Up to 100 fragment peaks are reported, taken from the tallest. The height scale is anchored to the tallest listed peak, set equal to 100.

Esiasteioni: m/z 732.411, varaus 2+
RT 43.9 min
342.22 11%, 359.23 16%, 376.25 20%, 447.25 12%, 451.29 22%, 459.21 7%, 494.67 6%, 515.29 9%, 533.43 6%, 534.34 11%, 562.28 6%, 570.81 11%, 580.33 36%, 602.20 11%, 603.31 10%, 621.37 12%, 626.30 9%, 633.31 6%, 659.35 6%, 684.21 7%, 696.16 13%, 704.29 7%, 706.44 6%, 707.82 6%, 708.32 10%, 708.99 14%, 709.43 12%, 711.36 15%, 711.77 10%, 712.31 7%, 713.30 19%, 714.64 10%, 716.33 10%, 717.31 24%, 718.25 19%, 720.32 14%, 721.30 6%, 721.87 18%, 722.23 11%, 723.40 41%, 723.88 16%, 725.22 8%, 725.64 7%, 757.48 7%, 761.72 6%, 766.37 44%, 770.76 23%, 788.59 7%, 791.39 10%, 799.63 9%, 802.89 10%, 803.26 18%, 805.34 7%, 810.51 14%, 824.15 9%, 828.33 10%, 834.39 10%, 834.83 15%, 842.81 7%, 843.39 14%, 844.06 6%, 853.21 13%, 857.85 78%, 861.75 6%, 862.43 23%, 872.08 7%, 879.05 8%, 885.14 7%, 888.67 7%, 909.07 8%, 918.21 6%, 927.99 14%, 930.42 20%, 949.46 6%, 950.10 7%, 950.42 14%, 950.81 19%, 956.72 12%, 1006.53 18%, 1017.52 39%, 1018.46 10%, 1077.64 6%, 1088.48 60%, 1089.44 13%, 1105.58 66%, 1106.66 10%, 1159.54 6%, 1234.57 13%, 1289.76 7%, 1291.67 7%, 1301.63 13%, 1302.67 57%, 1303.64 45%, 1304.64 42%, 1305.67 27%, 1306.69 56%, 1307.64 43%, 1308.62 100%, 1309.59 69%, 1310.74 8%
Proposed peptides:
* [+304.2071]-AASSLQSGVPSR [0.99]
Elemental formula: C55[13C]7H107N17[15N]2O21
Monoisotopic mass: 1462.8064 Da
Share of listed intensity explained: 27%
Bonds covered: 9 of 11
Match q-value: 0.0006
Observed mass: 1462.807 Da
Termini: one end was not made by the enzyme
Order taken from the database: L5-Q6, P10-S11
Annotation: 359.23: y3+ | 376.25: b1+ | 447.25: b2+ | 515.29: y5+ | 534.34: b3+ | 602.20: y6+ | 621.37: b4+ | 706.44: a5+ | 713.30: y7-NH3+ | 716.33: b5-H2O+ | 723.40: precursor-H2O++ | 843.39: y8+ | 862.43: b6+ | 930.42: y9+ | 949.46: b7+ | 1006.53: b8+ | 1017.52: y10+ | 1018.46: y10+ 13C | 1077.64: a9+ | 1088.48: y11+ | 1089.44: y11+ 13C | 1105.58: b9+ | 1106.66: b9+ 13C | 1289.76: b11+

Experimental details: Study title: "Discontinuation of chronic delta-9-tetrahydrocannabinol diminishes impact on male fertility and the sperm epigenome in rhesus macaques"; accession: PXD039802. The biological material was derived from Macaca mulatta. Sample conditions: run type: fraction series; material: seminal fluid; mixed conditions: pre-THC, moderate THC, heavy THC and post-discontinuation samples plus pooled reference. Proteins were digested with trypsin. Run on Orbitrap Fusion. MS2 resolution: low (0.5 m/z tolerance).